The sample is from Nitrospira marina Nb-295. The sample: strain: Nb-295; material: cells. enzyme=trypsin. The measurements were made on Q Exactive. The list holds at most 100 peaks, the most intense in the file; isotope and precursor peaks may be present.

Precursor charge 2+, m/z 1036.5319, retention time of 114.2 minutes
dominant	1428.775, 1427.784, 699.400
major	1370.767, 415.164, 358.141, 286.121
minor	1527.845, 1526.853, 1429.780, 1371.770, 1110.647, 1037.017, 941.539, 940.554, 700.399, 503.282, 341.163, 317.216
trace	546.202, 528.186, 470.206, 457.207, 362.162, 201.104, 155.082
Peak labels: [(317.216, "y3 +GLK"), (503.282, "y5 +AD"), (1110.647, "y11"), (1370.767, "y13 +PY"), (1427.784, "y14 +G"), (1526.853, "y15 +V"), (286.121, "b3 +MGP"), (546.202, "b5 +ME"), (155.082, "int. GP"), (358.141, "int. PME"), (415.164, "int. GPME"), (457.207, "int. PMEV"), (1371.770, "y13 isotope"), (1527.845, "y15 isotope")]
Best hit: MGPMEVGPYGVLQPIADGLK, probability 90%
Modified residues: none
Calculated mass: 2071.0482 Da
Error: +0.5 ppm
Backbone bonds with an ion: 7 of 19
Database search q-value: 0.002
Measured neutral mass: 2071.049 Da